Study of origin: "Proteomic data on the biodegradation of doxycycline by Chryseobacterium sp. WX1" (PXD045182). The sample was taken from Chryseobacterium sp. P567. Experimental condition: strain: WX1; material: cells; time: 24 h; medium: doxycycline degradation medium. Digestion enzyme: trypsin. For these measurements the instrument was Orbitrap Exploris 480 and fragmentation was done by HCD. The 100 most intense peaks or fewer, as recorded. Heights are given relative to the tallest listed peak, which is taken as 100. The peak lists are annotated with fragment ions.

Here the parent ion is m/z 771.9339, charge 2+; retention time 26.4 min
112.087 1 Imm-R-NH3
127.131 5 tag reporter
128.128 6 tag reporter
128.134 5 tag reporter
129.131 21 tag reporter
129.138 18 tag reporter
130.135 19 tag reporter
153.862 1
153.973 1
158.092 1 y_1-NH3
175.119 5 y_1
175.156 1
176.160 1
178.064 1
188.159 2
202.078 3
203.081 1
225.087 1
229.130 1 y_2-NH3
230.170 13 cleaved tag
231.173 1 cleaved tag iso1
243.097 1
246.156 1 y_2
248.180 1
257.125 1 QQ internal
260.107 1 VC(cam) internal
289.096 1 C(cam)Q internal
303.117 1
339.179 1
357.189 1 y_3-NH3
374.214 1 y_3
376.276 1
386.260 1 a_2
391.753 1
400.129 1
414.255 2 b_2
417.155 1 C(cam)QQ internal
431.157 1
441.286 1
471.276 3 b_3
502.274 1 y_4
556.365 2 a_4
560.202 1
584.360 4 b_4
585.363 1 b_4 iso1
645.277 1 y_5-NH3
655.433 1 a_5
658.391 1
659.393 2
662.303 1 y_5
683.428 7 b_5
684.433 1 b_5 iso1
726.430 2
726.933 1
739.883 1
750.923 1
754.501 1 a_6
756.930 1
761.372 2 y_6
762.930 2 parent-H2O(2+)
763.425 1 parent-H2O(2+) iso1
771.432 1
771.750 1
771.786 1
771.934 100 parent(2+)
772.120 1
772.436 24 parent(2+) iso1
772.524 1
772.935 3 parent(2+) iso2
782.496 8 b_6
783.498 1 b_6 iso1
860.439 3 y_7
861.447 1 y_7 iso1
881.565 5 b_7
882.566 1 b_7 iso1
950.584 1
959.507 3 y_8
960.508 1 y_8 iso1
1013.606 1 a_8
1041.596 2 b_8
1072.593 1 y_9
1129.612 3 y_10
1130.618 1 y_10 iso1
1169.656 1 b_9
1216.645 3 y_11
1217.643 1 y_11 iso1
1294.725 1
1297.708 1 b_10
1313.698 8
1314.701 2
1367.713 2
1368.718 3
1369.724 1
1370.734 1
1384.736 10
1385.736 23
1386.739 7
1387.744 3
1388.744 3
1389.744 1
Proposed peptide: (tmt)-PSGLVVVC(cam)QQAR
Probability: 0.99
Calculated mass: 1541.8551 Da; Explained intensity: 77%; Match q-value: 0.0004; Neutral mass: 1541.853 Da